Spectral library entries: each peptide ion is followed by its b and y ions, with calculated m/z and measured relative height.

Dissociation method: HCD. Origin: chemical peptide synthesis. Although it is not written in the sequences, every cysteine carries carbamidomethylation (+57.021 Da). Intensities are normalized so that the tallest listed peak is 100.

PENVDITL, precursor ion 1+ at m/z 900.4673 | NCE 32
<pre>
	227.103	31 b(2)
	233.150	3 y(2)
	341.146	78 b(3)
	440.214	32 b(4)
	555.241	100 b(5)
	668.325	13 b(6)
	769.373	5 b(7)
</pre>

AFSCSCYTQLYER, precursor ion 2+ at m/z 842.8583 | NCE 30
<pre>
	175.119	29 y(1)
	219.113	46 b(2)
	304.162	30 y(2)
	306.145	16 b(3)
	467.225	52 y(3)
	580.309	32 y(4)
	690.290	6 y(10)++
	708.367	39 y(5)
	809.415	84 y(6)
	972.479	100 y(7)
	1132.509	90 y(8)
	1219.541	99 y(9)
	1379.572	30 y(10)
	1466.604	50 y(11)
</pre>

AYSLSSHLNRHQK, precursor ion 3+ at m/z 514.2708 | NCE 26
<pre>
	235.108	11 b(2)
	322.140	3 b(3)
	510.278	3 y(8)++
	553.794	14 y(9)++
	610.336	14 y(10)++
	653.852	100 y(11)++
	735.384	9 y(12)++
</pre>

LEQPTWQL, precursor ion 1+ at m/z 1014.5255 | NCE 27
<pre>
	243.134	6 b(2)
	260.160	6 y(2)
	371.193	20 b(3)
	446.240	13 y(3)
	547.287	2 y(4)
	569.293	7 b(5)
	644.340	100 y(5)
	755.372	26 b(6)
	772.399	16 y(6)
	883.431	15 b(7)
</pre>

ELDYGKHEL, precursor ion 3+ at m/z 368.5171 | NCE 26
<pre>
	132.102	27 y(1)
	243.134	12 b(2)
	261.145	2 y(2)
	292.164	17 y(5)++
	373.695	63 y(6)++
	398.203	16 y(3)
	422.203	18 b(7)++
	431.209	100 y(7)++
	486.725	4 b(8)++
	487.751	12 y(8)++
	526.298	2 y(4)
	583.320	47 y(5)
	746.383	7 y(6)
	861.410	4 y(7)
</pre>

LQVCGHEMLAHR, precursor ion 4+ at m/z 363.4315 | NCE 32
<pre>
	156.593	10 y(2)++
	175.119	100 y(1)
	192.111	5 y(3)++
	242.150	21 b(2)
	248.653	4 y(4)++
	312.178	43 y(2)
	370.836	4 y(9)+++
	383.215	94 y(3)
	447.224	37 y(7)++
	475.735	14 y(8)++
	496.299	57 y(4)
	555.750	25 y(9)++
	627.340	70 y(5)
	756.382	86 y(6)
	893.441	6 y(7)
	950.463	5 y(8)
</pre>

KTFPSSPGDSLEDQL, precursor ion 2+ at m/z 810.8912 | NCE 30
<pre>
	132.102	11 y(1)
	230.150	22 b(2)
	260.160	42 y(2)
	375.187	30 y(3)
	377.218	69 b(3)
	474.271	3 b(4)
	502.738	18 b(10)++
	504.230	6 y(4)
	559.280	12 b(11)++
	561.303	25 b(5)
	617.314	3 y(5)
	623.801	18 b(12)++
	648.335	100 b(6)
	681.315	18 b(13)++
	704.346	4 y(6)
	745.344	13 b(14)++
	802.409	14 b(8)
	917.436	44 b(9)
	973.447	74 y(9)
	1004.468	55 b(10)
	1060.479	11 y(10)
	1117.552	67 b(11)
	1244.564	19 y(12)
	1246.595	62 b(12)
	1361.622	39 b(13)
</pre>

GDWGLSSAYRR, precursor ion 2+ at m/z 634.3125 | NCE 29
<pre>
	175.119	7 y(1)
	416.156	4 b(4)
	455.249	2 y(8)++
	529.241	2 b(5)
	548.288	100 y(9)++
	739.385	3 y(6)
	1093.506	3 b(10)
</pre>

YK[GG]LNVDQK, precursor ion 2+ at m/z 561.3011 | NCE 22
<pre>
	147.113	11 y(1)
	275.171	56 y(2)
	390.198	17 y(3)
	406.208	47 b(2)
	424.219	3 b(6)++
	479.769	13 y(7)++
	489.267	8 y(4)
	519.293	17 b(3)
	603.310	27 y(5)
	633.336	5 b(4)
	716.394	100 y(6)
	732.404	21 b(5)
	847.431	63 b(6)
	958.532	5 y(7)
	975.489	15 b(7)
</pre>

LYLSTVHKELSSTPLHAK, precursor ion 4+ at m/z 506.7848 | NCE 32
<pre>
	147.113	41 y(1)
	218.150	15 y(2)
	277.155	61 b(2)
	283.176	34 y(5)++
	355.209	27 y(3)
	390.239	4 b(3)
	407.727	5 b(7)++
	468.293	9 y(4)
	477.271	5 b(4)
	482.940	3 y(13)+++
	516.623	5 y(14)+++
	536.295	7 b(9)++
	541.796	4 y(10)++
	545.634	22 y(15)+++
	557.310	4 b(15)+++
	565.346	100 y(5)
	578.318	16 b(5)
	583.328	28 y(16)+++
	605.843	8 y(11)++
	637.683	5 y(17)+++
	666.393	60 y(6)
	674.373	40 y(12)++
	723.907	14 y(13)++
	753.425	16 y(7)
	774.431	18 y(14)++
	778.920	3 b(14)++
	814.446	9 b(7)
	817.947	55 y(15)++
	840.457	22 y(8)
	874.489	9 y(16)++
	953.541	8 y(9)
	1082.584	8 y(10)
	1210.679	4 y(11)
</pre>